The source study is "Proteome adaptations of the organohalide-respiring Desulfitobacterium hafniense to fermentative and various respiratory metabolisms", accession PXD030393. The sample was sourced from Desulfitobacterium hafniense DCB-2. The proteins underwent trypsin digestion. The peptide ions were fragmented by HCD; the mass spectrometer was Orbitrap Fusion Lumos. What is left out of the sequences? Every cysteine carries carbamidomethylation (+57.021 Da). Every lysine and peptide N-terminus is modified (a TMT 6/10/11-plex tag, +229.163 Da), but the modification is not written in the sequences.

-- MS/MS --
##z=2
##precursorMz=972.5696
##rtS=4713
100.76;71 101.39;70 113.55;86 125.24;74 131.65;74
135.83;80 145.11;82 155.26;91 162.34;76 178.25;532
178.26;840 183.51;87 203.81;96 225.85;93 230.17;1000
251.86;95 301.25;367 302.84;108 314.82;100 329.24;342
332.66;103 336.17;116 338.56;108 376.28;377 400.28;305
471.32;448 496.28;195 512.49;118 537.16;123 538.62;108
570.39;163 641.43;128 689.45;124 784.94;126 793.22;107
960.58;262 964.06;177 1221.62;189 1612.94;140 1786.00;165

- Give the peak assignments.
  376.28 (y1+); 689.45 (y4+); 960.58 (y6+); 329.24 (b1+); 400.28 (b2+); 471.32 (b3+); 570.39 (b4+); 641.43 (b5+); 784.94 (b13++); 301.25 (a1+); 964.06 (p-NH3++); 230.17 (intact tag)

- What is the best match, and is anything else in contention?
  - VAAVAVEDDRLEAK - very strong, 99%